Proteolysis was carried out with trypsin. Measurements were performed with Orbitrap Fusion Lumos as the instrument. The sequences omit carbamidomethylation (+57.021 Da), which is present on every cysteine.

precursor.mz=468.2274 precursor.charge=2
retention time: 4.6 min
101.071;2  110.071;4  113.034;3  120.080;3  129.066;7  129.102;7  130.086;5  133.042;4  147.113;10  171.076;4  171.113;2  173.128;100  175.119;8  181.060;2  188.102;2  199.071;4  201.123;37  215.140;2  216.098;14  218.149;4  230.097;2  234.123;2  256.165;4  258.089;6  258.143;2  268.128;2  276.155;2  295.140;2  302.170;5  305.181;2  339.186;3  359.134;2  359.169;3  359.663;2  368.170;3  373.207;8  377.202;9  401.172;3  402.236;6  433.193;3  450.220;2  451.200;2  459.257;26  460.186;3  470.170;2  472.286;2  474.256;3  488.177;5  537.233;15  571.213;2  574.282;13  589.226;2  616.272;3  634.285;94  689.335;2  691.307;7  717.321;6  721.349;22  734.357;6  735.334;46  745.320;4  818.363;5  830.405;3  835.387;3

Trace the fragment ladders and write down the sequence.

Precursor neutral mass is 934.440 Da (m/z 468.2274, charge state 2+).

The y series goes from the C-terminus, and its starting value is water plus a proton (19.018):
y1 147.113: +128.095 = K
y2 276.155: +129.042 = E
y3 377.202: +101.047 = T
y4 537.233: +160.031 = C(+57.02)
y5 634.285: +97.052 = P
y6 735.334: +101.049 = T
Last y ion to whole peptide (MH+): 200.11 = a gap that could be L/I + S, or T + V

b series, N-terminal residue first, counted from a proton (1.007):
b2 201.123: +200.116 = a gap that could be L/I + S, or T + V
b3 302.170: +101.047 = T

So far the sequence reads <200.116>TPCTEK, with masses in place of the unread parts.

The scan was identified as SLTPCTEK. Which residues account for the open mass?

SL accounts for the 200.116 gap (calc. 200.116).
Its calculated mass is 934.443 Da, and the precursor gives 934.440.

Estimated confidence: 0.99
Peak labels: 147.11 y1; 276.16 y2; 377.20 y3; 537.23 y4; 634.29 y5; 735.33 y6; 368.17 y6 2+; 201.12 b2; 302.17 b3; 129.10 y1-H2O; 130.09 y1-NH3; 258.14 y2-H2O; 616.27 y5-H2O; 717.32 y6-H2O; 830.41 y7-H2O; 173.13 a2; 215.14 internal LT; 230.10 internal PC-CO; 258.09 internal PC; 460.19 internal TPCT; 488.18 internal PCTE; 133.04 immonium C(cam)